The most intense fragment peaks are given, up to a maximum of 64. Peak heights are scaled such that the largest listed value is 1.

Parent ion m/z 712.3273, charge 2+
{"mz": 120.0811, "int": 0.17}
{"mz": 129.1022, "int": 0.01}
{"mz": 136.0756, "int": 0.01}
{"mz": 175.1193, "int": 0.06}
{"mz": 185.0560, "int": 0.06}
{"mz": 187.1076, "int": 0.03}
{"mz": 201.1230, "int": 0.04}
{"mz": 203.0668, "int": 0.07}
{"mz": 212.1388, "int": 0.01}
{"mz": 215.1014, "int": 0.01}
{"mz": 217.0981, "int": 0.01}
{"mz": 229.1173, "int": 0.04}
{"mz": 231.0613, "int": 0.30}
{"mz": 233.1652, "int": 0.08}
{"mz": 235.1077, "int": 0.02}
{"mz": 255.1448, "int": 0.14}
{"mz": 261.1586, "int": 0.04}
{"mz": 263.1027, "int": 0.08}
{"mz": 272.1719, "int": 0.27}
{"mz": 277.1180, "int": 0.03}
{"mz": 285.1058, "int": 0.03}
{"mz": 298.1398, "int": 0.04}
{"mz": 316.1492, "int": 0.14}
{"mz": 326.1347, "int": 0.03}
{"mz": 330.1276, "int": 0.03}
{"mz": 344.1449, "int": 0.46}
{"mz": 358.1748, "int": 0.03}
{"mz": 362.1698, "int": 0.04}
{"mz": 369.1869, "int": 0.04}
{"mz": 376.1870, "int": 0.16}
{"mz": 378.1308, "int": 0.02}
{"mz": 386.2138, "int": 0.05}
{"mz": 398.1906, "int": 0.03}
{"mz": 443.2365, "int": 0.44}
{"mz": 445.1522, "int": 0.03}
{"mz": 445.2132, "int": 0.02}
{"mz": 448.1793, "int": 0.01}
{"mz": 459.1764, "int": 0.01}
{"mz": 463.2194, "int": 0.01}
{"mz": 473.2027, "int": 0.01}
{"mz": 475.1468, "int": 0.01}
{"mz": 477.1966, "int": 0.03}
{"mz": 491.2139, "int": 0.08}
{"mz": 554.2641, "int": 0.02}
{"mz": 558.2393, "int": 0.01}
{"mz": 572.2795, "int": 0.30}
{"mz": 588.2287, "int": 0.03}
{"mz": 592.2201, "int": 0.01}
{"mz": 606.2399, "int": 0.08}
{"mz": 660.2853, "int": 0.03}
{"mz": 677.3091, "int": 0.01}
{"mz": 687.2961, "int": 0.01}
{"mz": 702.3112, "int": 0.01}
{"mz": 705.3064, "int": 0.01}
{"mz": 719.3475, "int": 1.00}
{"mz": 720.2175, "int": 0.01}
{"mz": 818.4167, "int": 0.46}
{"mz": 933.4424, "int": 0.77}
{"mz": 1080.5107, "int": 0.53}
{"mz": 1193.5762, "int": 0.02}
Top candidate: DDLFDVFEGNPR
Confidence: 99%
Other contenders: none
Calculated mass: 1422.6416 Da
Error: -1.1 ppm
Bond coverage: 10 of 11
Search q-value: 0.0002
Order not fixed by the main ion series: none
Ions assigned: Imm-F 120.0811, y1 175.1193, int(DV-CO) 187.1076, int(DL-CO) 201.1230, a2 203.0668, int(DV) 215.1014, int(DL) 229.1173, b2 231.0613, int(LF-CO) 233.1652, int(FD-CO) 235.1077, y2-NH3 255.1448, int(LF) 261.1586, int(FD) 263.1027, y2 272.1719, int(FE) 277.1180, a3 316.1492, b3-H2O 326.1347, b3 344.1449, int(FDV) 362.1698, y3-NH3 369.1869, int(DLF) 376.1870, y3 386.2138, y4 443.2365, int(FEGN) 448.1793, a4 463.2194, b4-H2O 473.2027, b4 491.2139, y5-H2O 554.2641, y5 572.2795, b5-H2O 588.2287, b5 606.2399, b6-H2O 687.2961, b6 705.3064, y6 719.3475, y7 818.4167, y8 933.4424, y9 1080.5107

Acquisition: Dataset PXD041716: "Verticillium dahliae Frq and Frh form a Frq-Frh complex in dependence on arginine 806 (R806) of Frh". Organism of origin: Verticillium dahliae JR2. enzyme=trypsin. Instrument of acquisition: Q Exactive HF. Multiply charged fragments may be listed at their singly charged m/z, since the data were charge-deconvoluted.